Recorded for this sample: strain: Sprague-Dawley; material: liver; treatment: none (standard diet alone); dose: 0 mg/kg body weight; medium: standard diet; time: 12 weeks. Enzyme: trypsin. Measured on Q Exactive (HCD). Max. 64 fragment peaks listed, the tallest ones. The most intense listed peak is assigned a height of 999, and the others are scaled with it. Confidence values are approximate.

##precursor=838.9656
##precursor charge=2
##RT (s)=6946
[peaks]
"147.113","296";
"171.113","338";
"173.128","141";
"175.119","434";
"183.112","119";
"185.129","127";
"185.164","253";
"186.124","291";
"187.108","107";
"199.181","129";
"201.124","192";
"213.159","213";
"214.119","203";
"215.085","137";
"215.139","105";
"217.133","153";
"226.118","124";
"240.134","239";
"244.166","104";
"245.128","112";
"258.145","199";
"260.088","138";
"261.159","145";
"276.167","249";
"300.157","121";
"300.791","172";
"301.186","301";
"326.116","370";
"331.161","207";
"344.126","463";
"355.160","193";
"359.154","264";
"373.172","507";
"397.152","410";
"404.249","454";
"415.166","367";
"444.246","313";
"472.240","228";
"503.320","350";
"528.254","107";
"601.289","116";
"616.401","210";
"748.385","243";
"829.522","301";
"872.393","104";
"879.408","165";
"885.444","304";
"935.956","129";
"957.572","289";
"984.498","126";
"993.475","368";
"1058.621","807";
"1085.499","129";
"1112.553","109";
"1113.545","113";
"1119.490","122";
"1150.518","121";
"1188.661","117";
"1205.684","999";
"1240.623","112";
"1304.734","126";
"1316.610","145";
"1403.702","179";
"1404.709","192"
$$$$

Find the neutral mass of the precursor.
That works out to 1675.917 Da: (m/z − 1.00728) × 2.

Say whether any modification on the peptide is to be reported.
No.

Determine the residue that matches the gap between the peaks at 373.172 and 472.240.
The observed gap, 99.068, agrees with the residue mass of valine (V), 99.068.

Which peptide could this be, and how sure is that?
LGSDVFTQNVIVGTVK
Est. probability: 99%

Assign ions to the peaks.
147.113 [y1]; 404.249 [y4]; 503.320 [y5]; 616.401 [y6]; 829.522 [y8]; 957.572 [y9]; 1058.621 [y10]; 1205.684 [y11]; 171.113 [b2]; 258.145 [b3]; 373.172 [b4]; 472.240 [b5]; 1188.661 [y11-NH3]; 240.134 [b3-H2O]; 355.160 [b4-H2O]; 601.289 [b6-H2O]; 444.246 [a5]; 260.088 [internal GSD]; 359.154 [internal GSDV]

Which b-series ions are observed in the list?
b2, b3, b4 and b5.

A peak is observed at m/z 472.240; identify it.
At m/z 472.240 the ion is b5, which denotes the first 5 residues (LGSDV), charge 1+.

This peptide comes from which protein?
Calcium-independent phospholipase A2-gamma (Pnpla8, D3ZRC4), residues 503 to 518.